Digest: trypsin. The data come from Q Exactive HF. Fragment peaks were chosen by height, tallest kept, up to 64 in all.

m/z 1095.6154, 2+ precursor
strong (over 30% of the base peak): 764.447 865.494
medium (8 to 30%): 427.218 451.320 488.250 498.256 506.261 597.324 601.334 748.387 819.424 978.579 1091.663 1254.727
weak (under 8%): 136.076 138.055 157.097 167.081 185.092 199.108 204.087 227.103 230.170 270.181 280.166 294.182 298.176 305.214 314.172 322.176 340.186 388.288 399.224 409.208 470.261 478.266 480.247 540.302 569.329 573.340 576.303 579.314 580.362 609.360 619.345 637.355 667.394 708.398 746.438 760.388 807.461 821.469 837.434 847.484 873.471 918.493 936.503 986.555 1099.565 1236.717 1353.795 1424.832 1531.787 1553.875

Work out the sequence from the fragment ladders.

Precursor m/z 1095.6154 at 2+ works out to 2189.216 Da neutral mass.

The y ladder begins at 19.018 (water plus a proton) and is read from the C-terminus:
y1 451.320: +432.302 = K(+304.21)
y2 580.362: +129.042 = E
y3 667.394: +87.032 = S
y4 764.447: +97.053 = P
y5 865.494: +101.047 = T
y6 978.579: +113.085 = L/I
y7 1091.663: +113.084 = L/I
y8 1254.727: +163.064 = Y
y9 1353.795: +99.068 = V
y10 1424.832: +71.037 = A
y11 1553.875: +129.043 = E
Taking the last y ion from MH+ leaves 636.35 = a gap (residues unknown)

Reading the b ions from the N-terminus, with a proton (1.007) as the start:
b2 227.103: +226.096 = a gap, perhaps E + P
b3 340.186: +113.083 = L/I
b? 637.355: +297.169 = a gap (residues unknown)
b? 837.434: +200.079 = a gap, perhaps A + E
b? 936.503: +99.069 = V
b? 1099.565: +163.062 = Y

The steps fix {226.096}L{297.169}EAVYLLTPSEK[TMTpro], where a mass stands for residues that they leave open. L = Leu or Ile.

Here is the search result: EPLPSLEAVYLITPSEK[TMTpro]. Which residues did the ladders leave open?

The gap of 226.096 is EP, calculated 226.095.
The gap of 297.169 is PSL, calculated 297.169.
Total: 2189.216 Da calculated, 2189.216 Da from the precursor.

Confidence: 0.90
Competing matches: EPLSPLEAVYLITPSEK[TMTpro] 0.05
Fragment matches for the first candidate: 451.320 = y1, 580.362 = y2, 667.394 = y3, 764.447 = y4, 865.494 = y5, 978.579 = y6, 1091.663 = y7, 1254.727 = y8, 1353.795 = y9, 1424.832 = y10, 1553.875 = y11, 227.103 = b2, 340.186 = b3, 637.355 = b6, 837.434 = b8, 936.503 = b9, 1099.565 = b10, 746.438 = y4-H2O, 847.484 = y5-H2O, 1236.717 = y8-H2O, 322.176 = b3-H2O, 506.261 = b5-H2O, 619.345 = b6-H2O, 748.387 = b7-H2O, 819.424 = b8-H2O, 918.493 = b9-H2O, 199.108 = a2, 609.360 = a6, 157.097 = internal PS-CO, 167.081 = internal PS-H2O, 185.092 = internal PS, 280.166 = internal LPS-H2O, 298.176 = internal LPS, 314.172 = internal LEA, 399.224 = internal ITPS, 427.218 = internal PSLE, 498.256 = internal PSLEA, 597.324 = internal PSLEAV, 136.076 = immonium Y, 305.214 = tag ion